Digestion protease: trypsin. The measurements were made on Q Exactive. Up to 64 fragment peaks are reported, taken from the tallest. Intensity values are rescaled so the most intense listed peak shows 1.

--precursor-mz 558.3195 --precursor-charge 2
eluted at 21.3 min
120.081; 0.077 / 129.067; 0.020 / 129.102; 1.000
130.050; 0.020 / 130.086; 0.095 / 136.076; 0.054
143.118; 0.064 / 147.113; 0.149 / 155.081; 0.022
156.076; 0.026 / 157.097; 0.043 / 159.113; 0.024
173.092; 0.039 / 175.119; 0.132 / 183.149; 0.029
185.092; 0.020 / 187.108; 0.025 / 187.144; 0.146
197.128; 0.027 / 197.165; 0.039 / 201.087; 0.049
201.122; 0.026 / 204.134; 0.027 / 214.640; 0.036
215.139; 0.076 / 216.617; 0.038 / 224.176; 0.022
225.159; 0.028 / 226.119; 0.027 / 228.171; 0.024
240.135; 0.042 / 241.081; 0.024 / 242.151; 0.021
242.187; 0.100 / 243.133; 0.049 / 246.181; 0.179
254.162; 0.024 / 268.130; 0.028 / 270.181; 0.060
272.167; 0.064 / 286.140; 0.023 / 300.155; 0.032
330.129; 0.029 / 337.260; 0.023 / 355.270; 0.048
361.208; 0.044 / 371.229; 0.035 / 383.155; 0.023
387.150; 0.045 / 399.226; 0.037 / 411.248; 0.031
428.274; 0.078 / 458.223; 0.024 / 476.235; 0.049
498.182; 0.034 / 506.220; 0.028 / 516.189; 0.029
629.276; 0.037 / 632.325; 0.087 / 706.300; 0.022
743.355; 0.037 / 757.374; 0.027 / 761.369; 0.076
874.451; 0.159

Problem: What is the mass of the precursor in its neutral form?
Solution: By the relation M = (m/z − 1.00728) × 2, M is 1114.624 Da.

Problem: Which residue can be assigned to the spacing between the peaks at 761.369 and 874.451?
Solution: Gap of 113.082 observed, consistent with residue mass 113.084 for leucine or isoleucine (L/I).

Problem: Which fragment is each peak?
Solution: 147.113 y1, 246.181 y2, 361.208 y3, 476.235 y4, 632.325 y6, 761.369 y7, 874.451 y8, 242.187 b2, 355.270 b3, 129.102 y1-18, 130.086 y1-17, 228.171 y2-18, 458.223 y4-18, 743.355 y7-18, 224.176 b2-18, 225.159 b2-17, 337.260 b3-18, 268.130 internal-EGV-18, 286.140 internal-EGV, 300.155 internal-LEG, 330.129 internal-VDD, 371.229 internal-KLE, 387.150 internal-GVDD, 399.226 internal-LEGV

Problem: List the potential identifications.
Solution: {"LKLEGVDDVK": "very high, 99%"}

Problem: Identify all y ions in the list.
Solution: y1, y2, y3, y4, y6, y7 and y8.

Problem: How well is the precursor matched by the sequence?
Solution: The calculated m/z comes out at 558.3190, for an error of +0.9 ppm.

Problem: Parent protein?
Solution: Ribosomal protein L35Ae (AA0117_g3987, A0A177DIP2, Alternaria alternata), residues 33 to 42.